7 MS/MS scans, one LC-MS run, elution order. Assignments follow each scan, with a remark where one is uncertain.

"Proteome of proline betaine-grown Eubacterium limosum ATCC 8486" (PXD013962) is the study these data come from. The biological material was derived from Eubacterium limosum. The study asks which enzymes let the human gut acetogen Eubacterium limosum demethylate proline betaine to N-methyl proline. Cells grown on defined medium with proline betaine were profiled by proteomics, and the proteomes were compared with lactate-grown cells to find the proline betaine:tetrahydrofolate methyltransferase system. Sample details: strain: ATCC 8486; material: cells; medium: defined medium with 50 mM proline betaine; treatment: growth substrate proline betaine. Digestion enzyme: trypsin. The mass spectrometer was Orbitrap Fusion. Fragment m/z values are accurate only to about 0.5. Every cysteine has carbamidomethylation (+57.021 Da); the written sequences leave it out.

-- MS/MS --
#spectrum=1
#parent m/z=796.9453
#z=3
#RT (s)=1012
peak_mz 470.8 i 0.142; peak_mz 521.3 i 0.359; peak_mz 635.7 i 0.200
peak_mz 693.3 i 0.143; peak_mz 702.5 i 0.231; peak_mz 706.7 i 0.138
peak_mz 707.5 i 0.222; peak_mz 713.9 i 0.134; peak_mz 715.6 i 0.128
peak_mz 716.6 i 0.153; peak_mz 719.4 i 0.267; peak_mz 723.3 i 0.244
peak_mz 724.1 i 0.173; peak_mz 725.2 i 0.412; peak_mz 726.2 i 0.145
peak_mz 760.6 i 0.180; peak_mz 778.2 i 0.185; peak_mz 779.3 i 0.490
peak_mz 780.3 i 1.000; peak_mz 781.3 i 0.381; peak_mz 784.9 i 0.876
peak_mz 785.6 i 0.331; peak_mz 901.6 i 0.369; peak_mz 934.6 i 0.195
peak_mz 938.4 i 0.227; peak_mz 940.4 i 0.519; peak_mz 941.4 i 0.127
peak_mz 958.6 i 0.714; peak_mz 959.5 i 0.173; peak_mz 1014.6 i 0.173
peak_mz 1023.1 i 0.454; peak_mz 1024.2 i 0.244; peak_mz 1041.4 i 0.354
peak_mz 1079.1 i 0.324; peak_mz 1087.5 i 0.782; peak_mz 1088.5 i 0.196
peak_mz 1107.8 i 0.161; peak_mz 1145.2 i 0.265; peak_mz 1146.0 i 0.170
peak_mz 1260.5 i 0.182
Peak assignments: 521.3 (y4), 723.3 (y6 +SD), 780.3 (y7 +G), 940.4 (y8 +C), 470.8 (y8++), 1041.4 (y9 +T), 702.5 (y12++ +DCS), 901.6 (y15++ +CTH), 958.6 (y16++ +N), 1023.1 (y17++ +E), 1087.5 (y18++ +E), 1145.2 (y19++ +D), 1260.5 (b10), 725.2 (b12++ +ST), 934.6 (b16++), 1107.8 (b19++ +CAD), 693.3 (y12-H2O++), 781.3 (y7 isotope), 941.4 (y8 isotope)
Proposed peptides:
1. VDEENCTHDCSTCGSDCADR with an M+1 precursor, 0.98
Formula: C86H134N30O42S4; Explained intensity: 58%; Bonds covered: 13 of 19

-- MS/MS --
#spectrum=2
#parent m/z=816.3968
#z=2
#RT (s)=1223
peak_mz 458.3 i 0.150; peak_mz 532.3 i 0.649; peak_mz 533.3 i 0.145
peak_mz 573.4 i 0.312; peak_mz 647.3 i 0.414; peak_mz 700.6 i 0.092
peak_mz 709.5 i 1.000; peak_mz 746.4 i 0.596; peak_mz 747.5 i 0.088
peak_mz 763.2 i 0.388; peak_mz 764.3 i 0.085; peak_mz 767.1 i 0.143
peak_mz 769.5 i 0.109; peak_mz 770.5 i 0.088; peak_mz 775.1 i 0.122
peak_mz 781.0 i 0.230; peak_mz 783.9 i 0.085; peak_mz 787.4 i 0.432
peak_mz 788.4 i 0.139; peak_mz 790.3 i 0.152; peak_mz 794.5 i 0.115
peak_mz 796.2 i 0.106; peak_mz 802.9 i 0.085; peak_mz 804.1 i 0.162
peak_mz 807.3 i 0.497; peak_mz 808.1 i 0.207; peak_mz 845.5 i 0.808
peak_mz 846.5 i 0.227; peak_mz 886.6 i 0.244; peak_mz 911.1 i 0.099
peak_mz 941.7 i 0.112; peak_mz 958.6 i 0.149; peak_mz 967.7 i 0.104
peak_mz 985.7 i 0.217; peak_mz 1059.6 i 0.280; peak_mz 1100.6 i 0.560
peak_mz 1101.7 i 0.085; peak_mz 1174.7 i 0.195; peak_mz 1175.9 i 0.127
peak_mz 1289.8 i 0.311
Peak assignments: 532.3 (y5), 647.3 (y6 +D), 746.4 (y7 +V), 845.5 (y8 +V), 958.6 (y9 +I), 1059.6 (y10 +T), 1174.7 (y11 +N[Deamidated]), 1289.8 (y12 +D), 709.5 (y13++ +K), 767.1 (y14++ +D), 458.3 (b4), 573.4 (b5 +N[Deamidated]), 787.4 (b7 +TI), 886.6 (b8 +V), 985.7 (b9 +V), 1100.6 (b10 +D), 700.6 (y13-H2O++), 769.5 (b7-H2O), 967.7 (b9-H2O), 807.3 (precursor-H2O++), 533.3 (y5 isotope), 747.5 (y7 isotope), 788.4 (b7 isotope), 846.5 (y8 isotope), 1101.7 (b10 isotope), 1175.9 (y11 isotope)
Proposed peptides:
1. VDKDN[Deamidated]TIVVDGQGDR, 0.99
Formula: C66H110N20O28; Precursor mass error: -0.5 ppm; Explained intensity: 80%; Bonds covered: 10 of 14

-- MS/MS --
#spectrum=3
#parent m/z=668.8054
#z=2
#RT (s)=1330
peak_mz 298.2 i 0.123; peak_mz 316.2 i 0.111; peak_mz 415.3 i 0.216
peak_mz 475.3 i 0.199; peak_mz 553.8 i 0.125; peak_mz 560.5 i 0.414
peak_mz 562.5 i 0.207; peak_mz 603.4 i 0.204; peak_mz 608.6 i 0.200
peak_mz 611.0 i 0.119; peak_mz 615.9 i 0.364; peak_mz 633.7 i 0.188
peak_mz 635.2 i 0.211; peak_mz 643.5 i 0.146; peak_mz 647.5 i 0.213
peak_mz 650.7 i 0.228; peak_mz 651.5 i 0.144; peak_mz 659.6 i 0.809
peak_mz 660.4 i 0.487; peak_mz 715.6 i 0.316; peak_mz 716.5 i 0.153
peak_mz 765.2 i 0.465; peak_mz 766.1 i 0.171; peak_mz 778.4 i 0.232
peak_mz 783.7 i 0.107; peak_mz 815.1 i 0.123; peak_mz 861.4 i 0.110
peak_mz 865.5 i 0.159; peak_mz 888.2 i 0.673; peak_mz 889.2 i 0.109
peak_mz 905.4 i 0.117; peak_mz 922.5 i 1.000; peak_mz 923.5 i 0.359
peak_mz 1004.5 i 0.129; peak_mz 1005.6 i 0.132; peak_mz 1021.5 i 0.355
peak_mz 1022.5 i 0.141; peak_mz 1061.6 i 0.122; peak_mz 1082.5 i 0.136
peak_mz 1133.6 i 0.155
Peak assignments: 778.4 (y7), 865.5 (y8 +S), 922.5 (y9 +G), 1021.5 (y10 +V), 316.2 (b3 +N[Deamidated]SI), 415.3 (b4 +V), 905.4 (b9), 1004.5 (b10 +V), 1133.6 (b11 +E), 298.2 (b3-H2O), 659.6 (precursor-H2O++), 923.5 (y9 isotope), 1022.5 (y10 isotope)
Proposed peptides:
1. N[Deamidated]SIVGSGCEVEGK, 0.98
Formula: C53H89N15O23S; Precursor mass error: -1.0 ppm; Explained intensity: 39%; Bonds covered: 7 of 12

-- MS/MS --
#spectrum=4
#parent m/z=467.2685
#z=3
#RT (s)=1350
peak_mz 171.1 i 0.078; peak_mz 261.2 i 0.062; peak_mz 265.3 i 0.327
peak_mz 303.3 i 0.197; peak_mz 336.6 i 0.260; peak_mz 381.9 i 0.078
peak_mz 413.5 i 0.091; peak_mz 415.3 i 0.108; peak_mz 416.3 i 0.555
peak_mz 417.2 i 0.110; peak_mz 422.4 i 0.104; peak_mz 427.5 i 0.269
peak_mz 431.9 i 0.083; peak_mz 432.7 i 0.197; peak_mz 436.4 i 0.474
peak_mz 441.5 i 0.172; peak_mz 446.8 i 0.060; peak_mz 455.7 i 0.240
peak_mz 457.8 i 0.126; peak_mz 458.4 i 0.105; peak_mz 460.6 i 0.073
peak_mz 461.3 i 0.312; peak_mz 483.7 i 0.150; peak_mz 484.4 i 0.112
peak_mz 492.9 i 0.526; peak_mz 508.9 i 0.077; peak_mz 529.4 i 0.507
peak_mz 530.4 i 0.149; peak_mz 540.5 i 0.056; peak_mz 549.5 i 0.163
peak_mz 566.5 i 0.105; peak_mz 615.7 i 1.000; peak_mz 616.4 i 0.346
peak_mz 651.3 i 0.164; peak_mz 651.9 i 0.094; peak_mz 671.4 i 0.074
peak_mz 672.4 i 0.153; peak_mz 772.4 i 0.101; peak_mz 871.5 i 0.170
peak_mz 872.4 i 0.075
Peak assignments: 303.3 (y2 +QR), 416.3 (y3 +I), 615.7 (y11++), 672.4 (y12++ +L), 171.1 (b2 +GL), 772.4 (b8), 492.9 (b10++ +VL), 549.5 (b11++ +I), 540.5 (b11-H2O++), 265.3 (b5++ or y4++), 427.5 (b9-H2O++ or y8-H2O++), 436.4 (y8++ or b9++), 529.4 (y4 or b5), 871.5 (y8 or b9), 461.3 (precursor-H2O+++), 417.2 (y3 isotope)
Proposed peptides:
1. GLTEKGDAVLIQR, 0.99
Formula: C60H106N18O20; Precursor mass error: +0.4 ppm; Explained intensity: 62%; Bonds covered: 5 of 12

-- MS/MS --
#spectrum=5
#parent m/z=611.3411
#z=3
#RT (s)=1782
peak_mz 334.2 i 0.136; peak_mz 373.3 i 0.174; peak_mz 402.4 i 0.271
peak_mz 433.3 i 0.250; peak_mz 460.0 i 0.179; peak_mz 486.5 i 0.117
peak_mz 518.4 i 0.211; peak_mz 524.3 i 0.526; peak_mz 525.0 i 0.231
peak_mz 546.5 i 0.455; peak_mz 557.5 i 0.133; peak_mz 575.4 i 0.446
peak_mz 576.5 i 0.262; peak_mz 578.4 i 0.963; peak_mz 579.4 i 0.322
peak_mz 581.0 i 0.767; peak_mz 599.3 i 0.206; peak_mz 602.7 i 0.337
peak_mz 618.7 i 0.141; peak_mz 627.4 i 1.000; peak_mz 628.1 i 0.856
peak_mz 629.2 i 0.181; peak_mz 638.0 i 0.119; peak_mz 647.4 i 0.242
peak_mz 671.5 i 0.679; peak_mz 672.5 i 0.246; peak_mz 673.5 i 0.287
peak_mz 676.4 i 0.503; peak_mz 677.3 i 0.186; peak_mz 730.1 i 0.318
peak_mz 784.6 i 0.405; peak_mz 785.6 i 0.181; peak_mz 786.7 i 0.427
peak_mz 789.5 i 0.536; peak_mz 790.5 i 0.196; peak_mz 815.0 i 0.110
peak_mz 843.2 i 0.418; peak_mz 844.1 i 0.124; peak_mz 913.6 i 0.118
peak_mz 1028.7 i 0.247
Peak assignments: 373.3 (y3 +LIK), 486.5 (y4 +L), 557.5 (y5 +A), 671.5 (y6 +N), 784.6 (y7 +I), 913.6 (y8 +E), 1028.7 (y9 +D), 627.4 (y11++ +PQ), 578.4 (b6), 402.4 (b8++ +PQ), 460.0 (b9++ +D), 524.3 (b10++ +E), 581.0 (b11++ +I), 638.0 (b12++ +N), 673.5 (b13++ +A), 730.1 (b14++ +L), 786.7 (b15++ +L), 843.2 (b16++ +I), 647.4 (a7), 579.4 (b6 isotope), 672.5 (y6 isotope), 785.6 (y7 isotope)
Proposed peptides:
1. AANHALPQDEINALLIK with an M+1 precursor, 0.99
Formula: C81H135N23O25; Explained intensity: 60%; Bonds covered: 10 of 16

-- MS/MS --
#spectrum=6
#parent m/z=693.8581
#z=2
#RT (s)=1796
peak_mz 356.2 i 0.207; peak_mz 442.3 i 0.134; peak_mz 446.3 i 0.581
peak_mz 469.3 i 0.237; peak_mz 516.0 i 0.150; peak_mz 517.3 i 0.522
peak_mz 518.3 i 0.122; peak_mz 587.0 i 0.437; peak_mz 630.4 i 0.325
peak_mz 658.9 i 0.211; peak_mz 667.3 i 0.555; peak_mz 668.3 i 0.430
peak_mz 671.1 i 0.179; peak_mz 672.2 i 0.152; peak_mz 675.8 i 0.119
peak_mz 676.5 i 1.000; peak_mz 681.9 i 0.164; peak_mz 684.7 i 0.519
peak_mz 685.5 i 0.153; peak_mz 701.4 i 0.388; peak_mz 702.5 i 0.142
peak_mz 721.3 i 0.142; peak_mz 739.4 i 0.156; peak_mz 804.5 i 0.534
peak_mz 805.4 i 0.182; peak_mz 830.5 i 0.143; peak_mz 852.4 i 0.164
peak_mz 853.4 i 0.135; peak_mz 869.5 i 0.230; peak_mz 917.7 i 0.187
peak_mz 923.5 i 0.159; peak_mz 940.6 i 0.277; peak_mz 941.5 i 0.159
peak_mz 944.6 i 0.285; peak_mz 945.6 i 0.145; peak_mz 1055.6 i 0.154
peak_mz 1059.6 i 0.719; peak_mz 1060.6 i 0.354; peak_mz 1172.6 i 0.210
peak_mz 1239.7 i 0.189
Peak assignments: 446.3 (y4), 517.3 (y5 +A), 630.4 (y6 +L), 701.4 (y7 +A), 830.5 (y8 +E), 944.6 (y9 +N), 1059.6 (y10 +D), 1172.6 (y11 +I), 587.0 (y11++), 442.3 (b5), 869.5 (b9), 940.6 (b10 +A), 1055.6 (b11 +D), 1239.7 (b13 +AL), 667.3 (b7-H2O), 739.4 (b8-NH3), 852.4 (b9-NH3), 923.5 (b10-NH3), 684.7 (precursor-H2O++), 518.3 (y5 isotope), 702.5 (y7 isotope), 941.5 (b10 isotope), 945.6 (y9 isotope), 1060.6 (y10 isotope)
Proposed peptides:
1. GGVIDNEALADALK with an M+1 precursor, 0.75
2. GGVIDN[Deamidated]EALADALK, 0.15
Deamidation and a 13C precursor both add about 1 Da.

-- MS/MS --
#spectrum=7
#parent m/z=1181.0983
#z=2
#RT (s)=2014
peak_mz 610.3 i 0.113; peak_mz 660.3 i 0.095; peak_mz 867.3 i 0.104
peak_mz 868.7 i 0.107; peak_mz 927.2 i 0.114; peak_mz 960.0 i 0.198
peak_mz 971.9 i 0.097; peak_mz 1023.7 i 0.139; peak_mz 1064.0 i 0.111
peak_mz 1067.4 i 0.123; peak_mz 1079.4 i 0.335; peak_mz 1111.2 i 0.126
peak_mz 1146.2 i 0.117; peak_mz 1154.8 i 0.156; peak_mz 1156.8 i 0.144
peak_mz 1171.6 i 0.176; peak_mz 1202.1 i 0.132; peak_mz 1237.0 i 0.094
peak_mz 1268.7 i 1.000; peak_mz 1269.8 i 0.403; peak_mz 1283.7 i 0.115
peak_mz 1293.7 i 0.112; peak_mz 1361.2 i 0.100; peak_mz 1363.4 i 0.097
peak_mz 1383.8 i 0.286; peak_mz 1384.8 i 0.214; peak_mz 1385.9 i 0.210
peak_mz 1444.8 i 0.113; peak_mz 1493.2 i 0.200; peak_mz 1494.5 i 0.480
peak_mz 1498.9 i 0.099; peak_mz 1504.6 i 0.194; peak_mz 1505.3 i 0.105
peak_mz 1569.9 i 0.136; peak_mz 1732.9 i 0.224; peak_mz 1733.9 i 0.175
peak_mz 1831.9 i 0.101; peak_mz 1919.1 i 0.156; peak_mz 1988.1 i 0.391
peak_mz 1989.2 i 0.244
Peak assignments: 1268.7 (y11), 1383.8 (y12 +D), 1498.9 (y13 +D), 1569.9 (y14 +A), 1732.9 (y15 +Y), 867.3 (y15++), 1831.9 (y16 +V), 1919.1 (y17 +S), 960.0 (y17++), 1988.1 (b19), 610.3 (b7-H2O), 1269.8 (y11 isotope), 1384.8 (y12 isotope), 1733.9 (y15 isotope), 1989.2 (b19 isotope)
Proposed peptides:
1. GSALISVYADDPDLLKDVDPEK with an M+1 precursor, 0.90
Formula: C104H166N24O38; Explained intensity: 50%; Bonds covered: 8 of 21